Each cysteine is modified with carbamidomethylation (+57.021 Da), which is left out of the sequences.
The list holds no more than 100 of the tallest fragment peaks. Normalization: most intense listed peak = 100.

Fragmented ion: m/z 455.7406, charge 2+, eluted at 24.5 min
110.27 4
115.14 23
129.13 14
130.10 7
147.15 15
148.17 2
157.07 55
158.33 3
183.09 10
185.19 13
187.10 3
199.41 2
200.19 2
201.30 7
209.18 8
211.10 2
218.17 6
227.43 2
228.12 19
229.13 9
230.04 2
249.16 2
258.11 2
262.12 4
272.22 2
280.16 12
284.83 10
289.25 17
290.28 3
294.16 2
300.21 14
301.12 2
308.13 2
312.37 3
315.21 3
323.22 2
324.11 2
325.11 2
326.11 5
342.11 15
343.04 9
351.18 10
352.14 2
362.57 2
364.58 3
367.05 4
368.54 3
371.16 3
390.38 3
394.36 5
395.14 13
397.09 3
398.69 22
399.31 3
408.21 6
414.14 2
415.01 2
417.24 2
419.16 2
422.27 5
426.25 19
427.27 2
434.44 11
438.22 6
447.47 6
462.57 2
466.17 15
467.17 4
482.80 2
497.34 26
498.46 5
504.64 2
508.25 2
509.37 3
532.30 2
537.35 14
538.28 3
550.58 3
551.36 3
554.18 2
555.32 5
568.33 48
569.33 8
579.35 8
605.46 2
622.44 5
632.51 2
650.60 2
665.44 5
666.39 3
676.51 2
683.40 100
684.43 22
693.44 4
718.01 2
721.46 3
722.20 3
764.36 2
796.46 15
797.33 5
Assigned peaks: 115.14 b1; 129.13 y1-H2O; 147.15 y1; 218.17 y2; 228.12 b2; 272.22 y3-NH3; 284.83 y6++; 289.25 y3; 315.21 a3; 325.11 b3-H2O; 342.11 y7++; 398.69 y8++; 414.14 b4; 426.25 y4; 427.27 y4 13C; 497.34 y5; 498.46 y5 13C; 551.36 y6-NH3; 568.33 y6; 569.33 y6 13C; 622.44 b6; 683.40 y7; 684.43 y7 13C; 693.44 b7; 796.46 y8; 797.33 y8 13C
Ranked matches:
1. [Carbamyl]-ALDAAHAAK (prob. 70%)
Observed mass: 909.467 Da

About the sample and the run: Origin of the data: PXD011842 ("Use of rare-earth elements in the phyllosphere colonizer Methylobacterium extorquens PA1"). The sample derives from Methylorubrum extorquens PA1. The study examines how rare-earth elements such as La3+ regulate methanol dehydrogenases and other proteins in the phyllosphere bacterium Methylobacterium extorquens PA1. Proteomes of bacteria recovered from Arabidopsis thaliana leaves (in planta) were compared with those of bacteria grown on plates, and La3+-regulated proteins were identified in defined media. Sample details: strain: PA1; material: bacterial cells. Proteolysis was carried out with trypsin. Fragmentation by HCD; spectra measured on Orbitrap Fusion. Fragment tolerance: 0.5 m/z.